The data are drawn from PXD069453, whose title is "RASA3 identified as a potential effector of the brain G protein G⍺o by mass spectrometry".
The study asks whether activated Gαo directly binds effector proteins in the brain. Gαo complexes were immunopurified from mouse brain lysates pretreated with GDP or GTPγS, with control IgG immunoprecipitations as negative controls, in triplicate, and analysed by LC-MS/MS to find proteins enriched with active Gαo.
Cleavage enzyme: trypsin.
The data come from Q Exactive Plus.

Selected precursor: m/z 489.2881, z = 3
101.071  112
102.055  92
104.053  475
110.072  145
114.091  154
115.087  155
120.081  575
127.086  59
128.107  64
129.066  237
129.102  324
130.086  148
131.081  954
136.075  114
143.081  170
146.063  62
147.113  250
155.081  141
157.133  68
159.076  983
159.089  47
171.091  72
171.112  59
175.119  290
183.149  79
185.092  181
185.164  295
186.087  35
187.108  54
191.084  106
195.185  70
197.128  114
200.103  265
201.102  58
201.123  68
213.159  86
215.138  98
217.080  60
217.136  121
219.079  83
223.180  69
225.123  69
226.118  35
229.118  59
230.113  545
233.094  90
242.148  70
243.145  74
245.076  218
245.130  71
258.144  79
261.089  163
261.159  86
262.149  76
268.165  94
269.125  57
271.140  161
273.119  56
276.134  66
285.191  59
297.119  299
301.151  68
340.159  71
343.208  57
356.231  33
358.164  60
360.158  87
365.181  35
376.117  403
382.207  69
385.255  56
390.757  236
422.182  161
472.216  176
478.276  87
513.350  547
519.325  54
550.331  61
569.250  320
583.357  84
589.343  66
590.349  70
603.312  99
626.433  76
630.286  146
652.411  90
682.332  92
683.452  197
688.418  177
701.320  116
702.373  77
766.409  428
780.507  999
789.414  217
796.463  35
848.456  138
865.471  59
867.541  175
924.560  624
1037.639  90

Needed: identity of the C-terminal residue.
That is lysine (K).

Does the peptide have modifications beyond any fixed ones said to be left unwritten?
No, none to report.

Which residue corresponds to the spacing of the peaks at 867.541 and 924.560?
The distance between the peaks is 57.019, which fits the residue mass of glycine (G), 57.021.

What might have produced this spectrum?
SAAAGALGSPGLPLRK
Est. probability: 99%
Other possibilities: -

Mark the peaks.
147.113 (y1), 513.350 (y4), 626.433 (y5), 683.452 (y6), 780.507 (y7), 390.757 (y7^2), 867.541 (y8), 924.560 (y9), 1037.639 (y10), 519.325 (y10^2), 583.357 (y12^2), 159.076 (b2), 230.113 (b3), 301.151 (b4), 129.102 (y1-18), 130.086 (y1-17), 340.159 (b5-18), 131.081 (a2), 200.103 (internal AAG), 242.148 (internal GAL), 258.144 (internal LGS), 268.165 (internal PGL), 271.140 (internal AAAG)